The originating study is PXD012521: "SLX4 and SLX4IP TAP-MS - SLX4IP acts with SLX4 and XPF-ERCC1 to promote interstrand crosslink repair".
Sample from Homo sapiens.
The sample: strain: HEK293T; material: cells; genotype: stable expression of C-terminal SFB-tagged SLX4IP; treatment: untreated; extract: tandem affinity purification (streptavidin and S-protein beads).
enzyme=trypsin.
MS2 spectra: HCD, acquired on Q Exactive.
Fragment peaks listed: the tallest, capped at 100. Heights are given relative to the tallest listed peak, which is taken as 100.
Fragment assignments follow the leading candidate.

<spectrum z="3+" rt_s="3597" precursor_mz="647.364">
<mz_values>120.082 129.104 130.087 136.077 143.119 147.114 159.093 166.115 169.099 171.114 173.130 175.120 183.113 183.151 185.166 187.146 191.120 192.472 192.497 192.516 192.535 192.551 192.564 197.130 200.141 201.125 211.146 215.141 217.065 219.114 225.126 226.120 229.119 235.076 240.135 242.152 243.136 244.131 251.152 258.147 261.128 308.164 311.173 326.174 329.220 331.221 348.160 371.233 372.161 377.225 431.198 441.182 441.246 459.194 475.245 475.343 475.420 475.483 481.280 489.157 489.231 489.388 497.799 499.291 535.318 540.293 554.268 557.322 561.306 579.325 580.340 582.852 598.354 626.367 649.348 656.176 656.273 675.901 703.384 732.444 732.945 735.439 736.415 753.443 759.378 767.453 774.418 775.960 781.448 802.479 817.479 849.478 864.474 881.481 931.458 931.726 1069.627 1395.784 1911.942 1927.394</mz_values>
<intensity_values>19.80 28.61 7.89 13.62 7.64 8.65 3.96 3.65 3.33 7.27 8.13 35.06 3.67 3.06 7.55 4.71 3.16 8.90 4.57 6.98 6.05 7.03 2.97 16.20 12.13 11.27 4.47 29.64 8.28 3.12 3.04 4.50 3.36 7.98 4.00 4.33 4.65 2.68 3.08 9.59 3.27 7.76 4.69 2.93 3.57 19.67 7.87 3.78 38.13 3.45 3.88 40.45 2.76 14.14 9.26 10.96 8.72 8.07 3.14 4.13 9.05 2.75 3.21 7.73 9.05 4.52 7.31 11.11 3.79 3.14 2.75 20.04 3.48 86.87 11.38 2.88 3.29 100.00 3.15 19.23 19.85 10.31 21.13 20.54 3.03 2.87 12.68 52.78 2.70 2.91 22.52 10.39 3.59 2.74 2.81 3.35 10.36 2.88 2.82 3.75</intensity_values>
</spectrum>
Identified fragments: y1 = 175.120, y2 = 331.221, y2++ = 166.115, y4 = 557.322, y6 = 753.443, y6++ = 377.225, y8++ = 497.799, y10++ = 582.852, y11++ = 626.367, y12++ = 675.901, y13++ = 732.444, y14++ = 775.960, y15++ = 849.478, b2 = 243.136, y4-NH3 = 540.293, y6-H2O = 735.439, y6-NH3 = 736.415, y7-NH3 = 864.474, y14-NH3++ = 767.453, y15-CH4SO++ = 817.479, b2-H2O = 225.126, b3-CH4SO = 326.174, b3-H2O = 372.161, b4-H2O = 459.194, a2 = 215.141, internal GL-CO = 143.119, internal GL = 171.114, internal SL-CO = 173.130, internal SL-H2O = 183.113, internal PV = 197.130, internal SL = 201.125, internal M[+15.9949]S-H2O = 217.065, internal QP = 226.120, internal M[+15.9949]S = 235.076, internal SGL-H2O = 240.135, internal LQ = 242.152, internal VSG = 244.131, internal SGL = 258.147, internal LM[+15.9949] = 261.128, internal LM[+15.9949]S = 348.160, internal SGLL = 371.233, internal PVPER = 579.325, y13++ iso1 = 732.945
Ranking: {"ELM[+15.9949]SLVSGLLQPVPERR": "very high"}
Mods: oxidation on M3 | Theoretical neutral mass: 1939.0561 Da | Intensity explained: 63% | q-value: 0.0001